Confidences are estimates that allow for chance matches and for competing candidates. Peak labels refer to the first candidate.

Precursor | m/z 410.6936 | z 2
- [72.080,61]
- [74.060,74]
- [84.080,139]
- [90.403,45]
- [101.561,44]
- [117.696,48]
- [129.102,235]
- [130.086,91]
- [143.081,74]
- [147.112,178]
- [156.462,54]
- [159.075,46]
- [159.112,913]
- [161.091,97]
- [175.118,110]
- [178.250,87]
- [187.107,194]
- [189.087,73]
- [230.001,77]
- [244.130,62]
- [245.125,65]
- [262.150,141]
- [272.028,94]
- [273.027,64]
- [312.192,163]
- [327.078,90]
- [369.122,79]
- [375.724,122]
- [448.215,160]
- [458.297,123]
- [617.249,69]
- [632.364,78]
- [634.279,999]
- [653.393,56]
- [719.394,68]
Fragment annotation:
175.118: y1
262.150: y2
448.215: y4
634.279: y6
187.107: b2
244.130: b3
245.125: y2-NH3
617.249: y6-NH3
159.112: a2
72.080: imm. V
Likeliest peptide: SVGEGESR
Estimated confidence: 0.98
Molecular formula: C31H53N11O15 | Error: +0.5 ppm | Backbone bonds with an ion: 5 of 7 | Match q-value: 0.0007 | Measured neutral mass: 819.373 Da

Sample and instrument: The proteins underwent trypsin digestion. Tandem mass spectra were obtained by HCD.